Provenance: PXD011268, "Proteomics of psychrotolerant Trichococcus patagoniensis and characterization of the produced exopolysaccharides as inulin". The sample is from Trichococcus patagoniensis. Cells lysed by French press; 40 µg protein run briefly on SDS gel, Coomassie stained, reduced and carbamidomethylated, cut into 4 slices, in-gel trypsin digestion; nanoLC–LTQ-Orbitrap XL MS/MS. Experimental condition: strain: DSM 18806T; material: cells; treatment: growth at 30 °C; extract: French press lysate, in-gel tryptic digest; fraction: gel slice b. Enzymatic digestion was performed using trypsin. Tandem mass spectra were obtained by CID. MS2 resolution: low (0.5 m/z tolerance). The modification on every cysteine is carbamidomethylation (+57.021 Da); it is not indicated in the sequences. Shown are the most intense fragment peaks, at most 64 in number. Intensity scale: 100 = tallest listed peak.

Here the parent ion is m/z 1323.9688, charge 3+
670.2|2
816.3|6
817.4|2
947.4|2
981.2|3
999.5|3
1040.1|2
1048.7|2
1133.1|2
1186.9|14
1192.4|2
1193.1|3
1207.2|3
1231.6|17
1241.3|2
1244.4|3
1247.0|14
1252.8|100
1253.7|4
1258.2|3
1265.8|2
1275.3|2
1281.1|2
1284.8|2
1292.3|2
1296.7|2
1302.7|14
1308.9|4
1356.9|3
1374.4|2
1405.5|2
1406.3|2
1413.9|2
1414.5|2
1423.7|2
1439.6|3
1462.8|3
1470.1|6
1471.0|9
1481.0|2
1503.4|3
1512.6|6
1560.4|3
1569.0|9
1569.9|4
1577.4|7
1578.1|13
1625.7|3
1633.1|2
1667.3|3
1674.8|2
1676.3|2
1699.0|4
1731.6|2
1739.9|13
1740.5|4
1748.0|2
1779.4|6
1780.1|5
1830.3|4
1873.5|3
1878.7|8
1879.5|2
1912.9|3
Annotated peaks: 816.3 y8 | 817.4 y8 13C | 1048.7 b20++ | 1207.2 y11 | 1241.3 b11-NH3 | 1247.0 y22-H2O++ | 1252.8 y34+++ | 1258.2 b11 | 1470.1 y27++ | 1569.0 b28-NH3++ or b28-H2O++ | 1578.1 b28++ | 1739.9 b32++ | 1740.5 y15-H2O | 1873.5 y16
Ranking:
1. TLPTPMM(diox)NIINGGSHADNSIDFQEFM(ox)IMPVGAPTFK | 20%
2. TLPTPM(diox)MNIINGGSHADNSIDFQEFM(ox)IMPVGAPTFK | 15%